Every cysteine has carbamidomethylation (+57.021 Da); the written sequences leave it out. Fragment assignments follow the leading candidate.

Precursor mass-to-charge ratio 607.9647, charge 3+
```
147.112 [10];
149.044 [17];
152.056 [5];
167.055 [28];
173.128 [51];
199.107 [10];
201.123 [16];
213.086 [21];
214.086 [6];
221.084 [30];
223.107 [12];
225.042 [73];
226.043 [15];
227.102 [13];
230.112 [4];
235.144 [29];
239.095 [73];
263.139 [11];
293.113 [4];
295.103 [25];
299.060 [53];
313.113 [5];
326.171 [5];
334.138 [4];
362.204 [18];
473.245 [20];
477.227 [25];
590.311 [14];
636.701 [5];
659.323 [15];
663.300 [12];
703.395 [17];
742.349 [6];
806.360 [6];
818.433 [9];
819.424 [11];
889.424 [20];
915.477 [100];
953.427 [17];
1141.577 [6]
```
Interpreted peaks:
y_1 +K: 147.112
y_4 +GSA: 362.204
y_5 +D: 477.227
y_6 +L: 590.311
y_7 +L: 703.395
y_8 +D: 818.433
y_9 +P: 915.477
y_11 +PE: 1141.577
b_2 +SL: 201.123
y_5-H2O^2: 230.112
b_6-H2O: 663.300
a_2: 173.128
internal PDL: 326.171
Peptide: SLTSYEPEPDLLDGSAK
Certainty: 99%
Precursor error: +2.3 ppm
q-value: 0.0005
Source protein: 1-phosphatidylinositol-5-phosphate 4-kinase (ppk-2, Q9BL73)
Protein's organism: Caenorhabditis elegans
Observed mass: 1820.872 Da
Order not shown by the fragments: S1-L2, T3-E6, P7-E8, G14-A16

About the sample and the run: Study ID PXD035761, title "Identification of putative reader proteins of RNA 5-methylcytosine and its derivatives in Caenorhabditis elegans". Organism(s): Caenorhabditis elegans. Conditions of this sample: material: whole worm lysate, RNA bait pulldown; time: gravid adult; medium: NGM plates with E. coli HB101. Digestion was done with trypsin. Run on Q Exactive. Fragment m/z values are singly charged equivalents where a charge could be assigned, and as recorded otherwise.